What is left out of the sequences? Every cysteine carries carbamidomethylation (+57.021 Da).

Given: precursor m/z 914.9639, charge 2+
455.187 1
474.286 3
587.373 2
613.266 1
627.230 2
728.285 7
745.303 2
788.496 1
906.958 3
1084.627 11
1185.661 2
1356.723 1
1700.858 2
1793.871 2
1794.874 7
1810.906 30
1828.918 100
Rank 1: QQSEGNTPAETVIVDLK, highly likely
Modifications: none | Theoretical neutral mass: 1827.9214 Da | Cleavages seen: 6 of 16 | Stretches of unproven order: Q2-E4, G5-N6, P8-V12, V14-K17
Peak assignments:
  455.187 b4-H2O
  474.286 y4
  587.373 y5
  627.230 b6-NH3
  728.285 b7-NH3
  745.303 b7
  1084.627 y10
  1185.661 y11
  1356.723 y13
  1700.858 y16
  1828.918 precursor

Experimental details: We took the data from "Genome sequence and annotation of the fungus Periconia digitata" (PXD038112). The material is from Periconia digitata. The proteins were cleaved with trypsin. Acquisition was done on timsTOF Pro.